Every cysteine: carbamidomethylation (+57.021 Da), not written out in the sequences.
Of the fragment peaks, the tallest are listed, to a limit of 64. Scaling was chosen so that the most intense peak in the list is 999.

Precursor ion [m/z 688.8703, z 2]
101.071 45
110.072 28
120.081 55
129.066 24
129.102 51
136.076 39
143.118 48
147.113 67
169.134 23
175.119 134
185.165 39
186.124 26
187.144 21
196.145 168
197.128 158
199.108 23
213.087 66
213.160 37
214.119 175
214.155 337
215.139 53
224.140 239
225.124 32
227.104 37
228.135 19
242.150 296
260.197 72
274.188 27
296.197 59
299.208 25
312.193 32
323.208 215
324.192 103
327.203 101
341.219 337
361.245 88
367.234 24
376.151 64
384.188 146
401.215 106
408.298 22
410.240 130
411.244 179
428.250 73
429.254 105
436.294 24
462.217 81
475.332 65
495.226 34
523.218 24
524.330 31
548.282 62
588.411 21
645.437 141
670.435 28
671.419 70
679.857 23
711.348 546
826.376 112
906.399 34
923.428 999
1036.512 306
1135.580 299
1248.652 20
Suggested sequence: QLVLPDYFPER
Estimated probability: 99%
Modified residues: none
Elemental formula: C65H97N15O18
Precursor error: +9.0 ppm
Share of listed intensity explained: 69%
Backbone bonds with an ion: 8 of 10
From protein: BTB/POZ domain-containing protein KCTD12 (KCTD12, Q96CX2)
Position in protein: 100-110
Taxon: Homo sapiens
Fragment matches: 175.12 -> y1, 401.22 -> y3, 548.28 -> y4, 711.35 -> y5, 826.38 -> y6, 923.43 -> y7, 462.22 -> y7^2, 1036.51 -> y8, 1135.58 -> y9, 242.15 -> b2, 341.22 -> b3, 384.19 -> y3-NH3, 906.40 -> y7-NH3, 224.14 -> b2-H2O, 225.12 -> b2-NH3, 323.21 -> b3-H2O, 324.19 -> b3-NH3, 436.29 -> b4-H2O, 101.07 -> a1, 214.16 -> a2, 679.86 -> precursor-H2O^2, 185.17 -> internal LV-CO, 199.11 -> internal PE-CO, 213.09 -> internal PD, 213.16 -> internal LV, 227.10 -> internal PE, 376.15 -> internal PDY, 523.22 -> internal PDYF, 120.08 -> immonium F, 136.08 -> immonium Y

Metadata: The biological source of the sample is Homo sapiens. Conditions of this sample: clinical group: histologically normal; time: adult; material: lung; extract: basic reversed-phase peptide fractionation; method: basic reversed-phase fractionation, LTQ Orbitrap Velos; fraction: 19. Dissociation method: HCD.